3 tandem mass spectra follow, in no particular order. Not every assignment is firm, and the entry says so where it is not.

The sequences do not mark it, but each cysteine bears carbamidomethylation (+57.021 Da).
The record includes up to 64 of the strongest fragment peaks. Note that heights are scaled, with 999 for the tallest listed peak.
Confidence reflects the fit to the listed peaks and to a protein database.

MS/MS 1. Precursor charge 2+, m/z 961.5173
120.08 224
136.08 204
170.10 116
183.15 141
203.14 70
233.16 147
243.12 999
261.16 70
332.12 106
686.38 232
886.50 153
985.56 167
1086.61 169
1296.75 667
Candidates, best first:
1) LFDSYPITVTVPEVVSR (confidence 90%)
Monoisotopic mass: 1921.0197 Da | Protein match: Clusterin (CLU, Q29482) | Organism: Equus caballus
Matched peaks: 120.08 is F immonium, 136.08 is Y immonium, 233.16 is a2+, 261.16 is b2+, 686.38 is y6+, 886.50 is y8+, 985.56 is y9+, 1086.61 is y10+, 1296.75 is y12+

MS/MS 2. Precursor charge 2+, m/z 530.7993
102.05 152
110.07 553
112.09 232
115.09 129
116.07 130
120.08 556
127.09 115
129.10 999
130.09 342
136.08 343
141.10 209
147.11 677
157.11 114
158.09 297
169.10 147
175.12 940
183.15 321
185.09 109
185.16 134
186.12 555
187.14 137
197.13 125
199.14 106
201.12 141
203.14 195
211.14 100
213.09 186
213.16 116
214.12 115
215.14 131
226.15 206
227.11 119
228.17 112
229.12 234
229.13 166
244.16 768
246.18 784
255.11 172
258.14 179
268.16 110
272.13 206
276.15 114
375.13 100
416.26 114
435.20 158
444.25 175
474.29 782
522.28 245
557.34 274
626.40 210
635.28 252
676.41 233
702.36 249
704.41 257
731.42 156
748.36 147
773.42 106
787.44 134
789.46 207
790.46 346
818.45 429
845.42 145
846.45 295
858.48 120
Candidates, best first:
1) RDYPLGLAR (confidence 99%)
Monoisotopic mass: 1059.5825 Da | Protein match: Complement C3 (C3, A0A9L0RG95) | Organism: Equus caballus
Matched peaks: 112.09 is R-NH3 immonium, 136.08 is Y immonium, 157.11 is y1-H2O+, 158.09 is y1-NH3+, 175.12 is y1+, 229.13 is y2-NH3+, 255.11 is b2-NH3+, 272.13 is b2+, 416.26 is y4+, 435.20 is b3+, 522.28 is prec-NH3++, 626.40 is y6+, 702.36 is b6+, 789.46 is y7+
Probable co-eluting peptide: RSSLLFNPK (2+, m/z 531.31): 147.11 is y1+, 244.16 is y2+, 444.25 is b4+, 557.34 is b5+, 704.41 is b6+, 818.45 is b7+

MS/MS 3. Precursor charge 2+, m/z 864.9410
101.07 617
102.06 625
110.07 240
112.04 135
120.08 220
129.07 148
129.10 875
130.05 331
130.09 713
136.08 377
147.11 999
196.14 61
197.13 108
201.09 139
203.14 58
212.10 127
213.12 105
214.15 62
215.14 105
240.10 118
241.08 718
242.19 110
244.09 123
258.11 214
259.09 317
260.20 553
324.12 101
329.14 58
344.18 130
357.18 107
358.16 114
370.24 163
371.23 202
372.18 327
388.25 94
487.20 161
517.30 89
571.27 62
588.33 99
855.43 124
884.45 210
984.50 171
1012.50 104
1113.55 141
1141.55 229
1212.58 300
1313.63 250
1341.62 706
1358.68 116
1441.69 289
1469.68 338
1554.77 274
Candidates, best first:
1) ESSSVPPRGVESEAGIK (confidence 65%)
Matched peaks: 102.06 is a1+, 129.10 is y1-H2O+, 130.09 is y1-NH3+, 147.11 is y1+, 240.10 is int. EAG-H2O, 242.19 is y2-H2O+, 258.11 is int. EAG, 260.20 is y2+, 370.24 is y4-H2O+, 371.23 is y4-NH3+, 388.25 is y4+, 517.30 is y5+, 1212.58 is b12+, 1313.63 is a13+, 1341.62 is b13+, 1441.69 is a15+, 1469.68 is b15+

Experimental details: Organism of origin: Equus caballus. The sample: material: synovial fluid; extract: ProteoMiner depleted. Cleaved with trypsin. The instrument in this experiment was Q Exactive.